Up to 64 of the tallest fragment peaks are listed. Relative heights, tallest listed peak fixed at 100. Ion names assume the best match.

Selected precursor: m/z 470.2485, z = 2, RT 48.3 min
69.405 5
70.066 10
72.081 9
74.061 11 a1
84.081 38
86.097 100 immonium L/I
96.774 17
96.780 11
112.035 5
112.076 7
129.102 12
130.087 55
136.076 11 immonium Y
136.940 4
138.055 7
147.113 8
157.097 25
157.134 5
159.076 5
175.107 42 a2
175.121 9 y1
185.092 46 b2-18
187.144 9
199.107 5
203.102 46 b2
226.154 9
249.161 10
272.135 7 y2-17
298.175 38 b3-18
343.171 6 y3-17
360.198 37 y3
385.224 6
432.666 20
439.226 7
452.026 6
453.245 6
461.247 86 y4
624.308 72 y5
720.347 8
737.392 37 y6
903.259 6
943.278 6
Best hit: TTLYTANR (prob. 99%)
Chemical formula: C40H66N12O14
Monoisotopic mass: 938.4821 Da
Error: +0.3 ppm
Matched intensity: 63%
Bond coverage: 5 of 7
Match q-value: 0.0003
Species: Escherichia coli
Measured neutral mass: 938.482 Da
Order not fixed by the main ion series: A6-N7

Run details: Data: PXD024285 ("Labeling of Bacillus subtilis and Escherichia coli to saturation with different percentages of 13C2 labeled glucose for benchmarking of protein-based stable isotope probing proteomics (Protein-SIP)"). The study's record names Escherichia coli and Bacillus subtilis subsp. subtilis 6051-HGW. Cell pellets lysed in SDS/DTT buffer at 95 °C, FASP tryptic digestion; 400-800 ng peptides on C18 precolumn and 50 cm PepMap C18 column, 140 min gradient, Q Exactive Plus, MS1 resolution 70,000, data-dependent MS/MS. The protease here was trypsin. Instrument: Q Exactive Plus; fragmentation: HCD.